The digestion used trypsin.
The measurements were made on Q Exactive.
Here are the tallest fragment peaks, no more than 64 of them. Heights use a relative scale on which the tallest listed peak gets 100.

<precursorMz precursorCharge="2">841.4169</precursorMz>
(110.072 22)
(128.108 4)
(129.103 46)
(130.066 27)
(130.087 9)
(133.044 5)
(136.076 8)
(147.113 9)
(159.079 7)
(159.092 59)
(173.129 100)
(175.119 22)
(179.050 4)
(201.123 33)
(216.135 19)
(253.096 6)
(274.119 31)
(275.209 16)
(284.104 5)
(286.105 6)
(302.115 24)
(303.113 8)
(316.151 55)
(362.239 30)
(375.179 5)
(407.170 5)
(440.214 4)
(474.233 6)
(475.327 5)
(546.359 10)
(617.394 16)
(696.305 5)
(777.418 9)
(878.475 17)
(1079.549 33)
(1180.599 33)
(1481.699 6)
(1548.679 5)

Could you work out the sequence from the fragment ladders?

Precursor m/z 841.4169, charge 2+, neutral mass 1680.819 Da.

Reading from the C-terminal end, the y series starts at water plus a proton (19.018):
y1 147.113: +128.095 = K
y2 275.209: +128.096 = K
y3 362.239: +87.030 = S
y4 475.327: +113.088 = L/I
y5 546.359: +71.032 = A
y6 617.394: +71.035 = A
y7 777.418: +160.024 = C(+57.02)
y8 878.475: +101.057 = T
y10 1079.549: +201.074 = a gap (could be N + S, in either order)
y11 1180.599: +101.050 = T
y13 1481.699: +301.100 = a gap (could be D + W, in either order)
End of the y ladder to MH+: 200.13 = a gap (could be L/I + S, or T + V, in either order)

b series, N-terminal end first, starting from the mass of a proton (1.007):
b2 201.123: +200.116 = a gap (could be L/I + S, or T + V, in either order)
b3 316.151: +115.028 = D

From b 316.151, y 1180.599 and the neutral mass: 186.08 = W

From these steps alone: <200.116>DWT<201.074>TC(+57.02)AALSKK. I and L are not distinguished.

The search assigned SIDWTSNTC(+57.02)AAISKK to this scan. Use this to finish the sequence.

The gap of 200.116 is SI, calculated 200.116.
The gap of 201.074 is SN, calculated 201.075.
The peptide's calculated mass is 1680.814 Da.

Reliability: 99%
Matched peaks: 147.113 y1 | 275.209 y2 | 362.239 y3 | 475.327 y4 | 546.359 y5 | 617.394 y6 | 777.418 y7 | 878.475 y8 | 1079.549 y10 | 1180.599 y11 | 1481.699 y13 | 201.123 b2 | 316.151 b3 | 129.103 y1-H2O | 130.087 y1-NH3 | 173.129 a2 | 216.135 internal-SK | 274.119 internal-DW-CO | 302.115 internal-DW | 303.113 internal-C(+57.02)AA | 133.044 imm C(cam) | 159.092 imm W